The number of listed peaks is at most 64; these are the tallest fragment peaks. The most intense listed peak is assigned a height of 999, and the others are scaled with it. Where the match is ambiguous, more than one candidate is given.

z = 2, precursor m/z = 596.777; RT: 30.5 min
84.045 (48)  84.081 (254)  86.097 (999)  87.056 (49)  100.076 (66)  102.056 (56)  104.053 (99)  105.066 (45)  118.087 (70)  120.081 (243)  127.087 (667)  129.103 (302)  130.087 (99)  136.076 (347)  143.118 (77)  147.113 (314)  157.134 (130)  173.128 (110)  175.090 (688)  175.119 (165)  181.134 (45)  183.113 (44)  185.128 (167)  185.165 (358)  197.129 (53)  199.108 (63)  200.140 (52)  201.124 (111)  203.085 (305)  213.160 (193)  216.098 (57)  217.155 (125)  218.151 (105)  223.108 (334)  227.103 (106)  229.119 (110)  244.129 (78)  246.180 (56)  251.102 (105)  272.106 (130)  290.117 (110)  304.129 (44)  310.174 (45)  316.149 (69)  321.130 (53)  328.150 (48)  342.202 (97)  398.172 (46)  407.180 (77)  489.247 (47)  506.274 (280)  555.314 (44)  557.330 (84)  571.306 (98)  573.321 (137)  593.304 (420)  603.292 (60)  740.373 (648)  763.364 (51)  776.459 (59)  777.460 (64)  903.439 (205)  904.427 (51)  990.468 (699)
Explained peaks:
104.053: M immonium
120.081: F immonium
136.076: Y immonium
175.090: a2
175.119: y1
203.085: b2
223.108: SY-28 internal
251.102: SY internal
272.106: b3-18
290.117: b3
398.172: SYF internal
489.247: y4-17
506.274: y4
593.304: y5
740.373: y6
903.439: y7
990.468: y8
Candidate: AMSYFSPYAR
Probability: 99%
PTMs: none; Calculated monoisotopic mass: 1191.5383 Da; Share of listed intensity explained: 44%; From protein: Peptidase M16 inactive domain protein (ANACAC_02690, B0MGH7); Location: 680-689; Protein's organism: Anaerostipes caccae; Neutral mass: 1191.539 Da; Stretches of unproven order: A1-M2, P7-A9

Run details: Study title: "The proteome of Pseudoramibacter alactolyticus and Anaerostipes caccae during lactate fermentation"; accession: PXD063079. The study's record names Anaerostipes caccae and Pseudoramibacter alactolyticus. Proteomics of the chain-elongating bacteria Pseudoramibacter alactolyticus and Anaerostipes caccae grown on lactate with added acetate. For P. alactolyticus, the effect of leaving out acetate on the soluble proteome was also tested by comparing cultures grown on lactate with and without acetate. The sample: material: cells; time: mid-exponential phase. Enzyme: trypsin. Which instrument and fragmentation? Q Exactive and HCD.